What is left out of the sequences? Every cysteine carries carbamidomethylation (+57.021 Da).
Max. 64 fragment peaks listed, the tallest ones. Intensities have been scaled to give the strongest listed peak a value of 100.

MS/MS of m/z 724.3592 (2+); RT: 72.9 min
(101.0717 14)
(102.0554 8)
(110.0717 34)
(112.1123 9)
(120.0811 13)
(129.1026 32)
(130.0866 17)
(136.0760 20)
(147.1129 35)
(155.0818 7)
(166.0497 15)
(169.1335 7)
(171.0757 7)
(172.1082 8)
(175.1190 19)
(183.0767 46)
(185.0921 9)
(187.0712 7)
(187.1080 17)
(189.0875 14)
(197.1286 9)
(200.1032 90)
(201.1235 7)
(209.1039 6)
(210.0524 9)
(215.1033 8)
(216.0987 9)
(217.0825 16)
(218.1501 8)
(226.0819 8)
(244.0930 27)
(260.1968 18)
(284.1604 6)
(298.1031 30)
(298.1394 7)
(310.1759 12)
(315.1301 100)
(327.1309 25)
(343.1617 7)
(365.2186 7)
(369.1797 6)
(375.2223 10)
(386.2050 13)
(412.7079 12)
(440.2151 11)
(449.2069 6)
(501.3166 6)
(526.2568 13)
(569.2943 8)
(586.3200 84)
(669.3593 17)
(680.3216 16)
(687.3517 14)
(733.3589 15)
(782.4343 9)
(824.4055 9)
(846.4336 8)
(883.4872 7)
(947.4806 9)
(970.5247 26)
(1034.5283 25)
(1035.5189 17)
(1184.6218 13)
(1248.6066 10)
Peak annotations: y1 +K at 147.1129; y2 +L at 260.1968; y3 +D at 375.2223; y5 +PN at 586.3200; y6 +M(+15.99) at 733.3589; y7 +L at 846.4336; y8 +T at 947.4806; y9 +S at 1034.5283; y11 +DV at 1248.6066; b2 +AQ at 200.1032; b3 +D at 315.1301; y1-H2O at 129.1026; y1-NH3 at 130.0866; y5-NH3 at 569.2943; y6-CH4SO at 669.3593; y8-CH4SO at 883.4872; y9-CH4SO at 970.5247; y11-CH4SO at 1184.6218; y12-NH3²⁺ at 680.3216; b2-NH3 at 183.0767; b3-NH3 at 298.1031; a2 at 172.1082; internal ST-H2O at 171.0757; internal VS at 187.1080; internal ST at 189.0875; internal DV at 215.1033; internal QD-CO at 216.0987; internal QD at 244.0930; internal PND at 327.1309; internal QDV at 343.1617; internal PNDL at 440.2151; internal STLM(+15.99) at 449.2069; imm. Q at 101.0717
Best match: AQDVSTLM(+15.99)PNDLK, 99%
Modified residues: oxidation on M8
Chemical formula: C60H102N16O23S
Theoretical neutral mass: 1446.7024 Da
Error: +1.0 ppm
Share of listed intensity explained: 69%
Bond coverage: 10 of 12
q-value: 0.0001
Protein match: Troponin T (tnt-2, Q7Z072)
Observed mass: 1446.704 Da
Order not shown by the fragments: A1-Q2, P9-N10

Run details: The study's record names Caenorhabditis elegans and Homo sapiens. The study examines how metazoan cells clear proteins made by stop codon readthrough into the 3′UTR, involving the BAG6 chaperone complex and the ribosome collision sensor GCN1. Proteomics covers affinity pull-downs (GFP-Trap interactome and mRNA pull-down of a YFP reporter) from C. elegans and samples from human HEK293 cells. Proteolysis was carried out with trypsin. Recorded with HCD fragmentation (instrument: Q Exactive HF).